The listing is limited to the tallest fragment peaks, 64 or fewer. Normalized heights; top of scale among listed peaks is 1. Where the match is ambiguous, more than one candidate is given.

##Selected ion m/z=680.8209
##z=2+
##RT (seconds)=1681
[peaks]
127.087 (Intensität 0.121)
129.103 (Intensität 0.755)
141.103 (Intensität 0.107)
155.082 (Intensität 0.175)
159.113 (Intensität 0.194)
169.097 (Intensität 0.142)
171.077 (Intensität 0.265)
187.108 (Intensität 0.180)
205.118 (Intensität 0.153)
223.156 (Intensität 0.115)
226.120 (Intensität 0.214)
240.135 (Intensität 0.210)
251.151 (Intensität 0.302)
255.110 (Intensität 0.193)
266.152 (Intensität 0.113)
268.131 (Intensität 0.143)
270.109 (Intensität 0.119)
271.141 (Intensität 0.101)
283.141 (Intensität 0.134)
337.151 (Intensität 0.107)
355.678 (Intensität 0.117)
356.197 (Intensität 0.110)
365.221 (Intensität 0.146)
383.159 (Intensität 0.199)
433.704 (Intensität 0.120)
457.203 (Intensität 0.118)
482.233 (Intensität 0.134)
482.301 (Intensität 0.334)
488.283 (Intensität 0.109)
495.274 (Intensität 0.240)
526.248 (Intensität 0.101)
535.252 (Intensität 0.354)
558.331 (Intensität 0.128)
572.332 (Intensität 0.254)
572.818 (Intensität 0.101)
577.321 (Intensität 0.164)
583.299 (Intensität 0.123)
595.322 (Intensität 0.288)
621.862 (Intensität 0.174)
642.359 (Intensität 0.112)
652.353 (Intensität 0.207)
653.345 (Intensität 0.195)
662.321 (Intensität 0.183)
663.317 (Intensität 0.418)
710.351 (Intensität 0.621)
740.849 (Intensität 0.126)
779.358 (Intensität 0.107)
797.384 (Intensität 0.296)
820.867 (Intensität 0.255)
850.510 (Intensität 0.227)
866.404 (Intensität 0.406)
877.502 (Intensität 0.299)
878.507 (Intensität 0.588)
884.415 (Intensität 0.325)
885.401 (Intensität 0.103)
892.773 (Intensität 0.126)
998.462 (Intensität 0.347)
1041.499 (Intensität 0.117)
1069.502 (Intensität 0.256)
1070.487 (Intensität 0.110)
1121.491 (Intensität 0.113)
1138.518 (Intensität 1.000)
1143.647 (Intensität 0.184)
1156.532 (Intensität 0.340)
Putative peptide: HLGSSLDSSNASVS
Match confidence: 0.99
Not ruled out: -
PTMs: none; Theoretical neutral mass: 1359.6266 Da; Share of listed intensity explained: 39%; Bond coverage: 9 of 13; Protein match: Calcium/calmodulin-dependent protein kinase type 1D (CAMK1D, Q8IU85); Position in protein: 323-336; Protein's organism: Homo sapiens; Measured neutral mass: 1359.627 Da; Order not shown by the fragments: H1-L2, G3-S5, V13-S14
Peak assignments:
187.108,y2-H2O
205.118,y2
223.156,a2
251.151,b2
355.678,b7++
433.704,b9-H2O++
482.233,b5
526.248,b11-H2O++
535.252,b11++
595.322,b6
710.351,b7
797.384,b8
866.404,b9-H2O
884.415,b9
998.462,b10
1041.499,a11
1069.502,b11
1138.518,b12-H2O
1156.532,b12

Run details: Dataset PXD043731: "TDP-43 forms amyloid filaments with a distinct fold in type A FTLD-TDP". The sample comes from Homo sapiens. Sarkosyl-insoluble, pronase-treated TDP-43 filaments dissolved in HFIP, reduced, alkylated, chymotrypsin-digested, STAGE-tip fractionated; nanoLC C18 (HSS T3) on Orbitrap Eclipse, DDA HCD MS2. The protein sample was treated with chymotrypsin for digestion. The instrument in this experiment was Orbitrap Eclipse; ions were fragmented by HCD.